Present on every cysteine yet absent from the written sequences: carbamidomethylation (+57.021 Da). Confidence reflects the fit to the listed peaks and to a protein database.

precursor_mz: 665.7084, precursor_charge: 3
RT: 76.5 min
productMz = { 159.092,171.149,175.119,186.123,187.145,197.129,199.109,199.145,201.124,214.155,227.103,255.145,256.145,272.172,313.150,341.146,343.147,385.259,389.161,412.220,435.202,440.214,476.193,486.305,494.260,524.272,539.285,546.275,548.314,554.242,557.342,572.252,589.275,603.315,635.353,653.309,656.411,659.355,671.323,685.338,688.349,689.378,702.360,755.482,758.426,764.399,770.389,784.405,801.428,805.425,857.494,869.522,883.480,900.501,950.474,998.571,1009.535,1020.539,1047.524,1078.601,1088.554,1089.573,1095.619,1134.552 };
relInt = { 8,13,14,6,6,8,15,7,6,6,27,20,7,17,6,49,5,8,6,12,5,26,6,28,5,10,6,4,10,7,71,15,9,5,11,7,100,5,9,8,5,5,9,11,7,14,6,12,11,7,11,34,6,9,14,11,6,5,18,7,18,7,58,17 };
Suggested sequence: ISCGK[Carbamyl]LVVPENVVATLPR
P(correct): 0.90
Molecular formula: C87H151N25O26S
Monoisotopic mass: 1994.0983 Da
Share of listed intensity explained: 71%
Stretches of unproven order: I1-S2, C3-K5
Labelled peaks: 171.149 (int. VV-CO) | 175.119 (y1) | 197.129 (int. VP) | 199.109 (int. PE-CO) | 199.145 (int. VV) | 201.124 (b2) | 227.103 (int. PE) | 255.145 (y2-NH3) | 272.172 (y2) | 341.146 (int. PEN) | 343.147 (b3-H2O) | 385.259 (y3) | 389.161 (int. CGK[Carbamyl]) | 440.214 (int. VPEN) | 476.193 (int. SCGK[Carbamyl]) | 486.305 (y4) | 539.285 (int. PENVV) | 548.314 (y10++) | 557.342 (y5) | 572.252 (b5-NH3) | 589.275 (b5) | 656.411 (y6) | 685.338 (b6-NH3) | 702.360 (b6) | 755.482 (y7) | 784.405 (b7-NH3) | 801.428 (b7) | 869.522 (y8) | 883.480 (b8-NH3) | 900.501 (b8) | 998.571 (y9) | 1078.601 (y10-NH3) | 1095.619 (y10)

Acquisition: In terms of species, the sample is from Dreissena polymorpha. The study looks for immune proteins of the zebra mussel Dreissena polymorpha by exposing pooled hemolymph ex vivo for 4 h to the protozoan Cryptosporidium parvum or to RNA poly I:C (a virus mimic), against unexposed controls. Hemocytes and plasma were analysed separately by label-free shotgun proteomics, with five replicates per condition and compartment. Protease for the digest: trypsin. Instrument of acquisition: Q Exactive HF.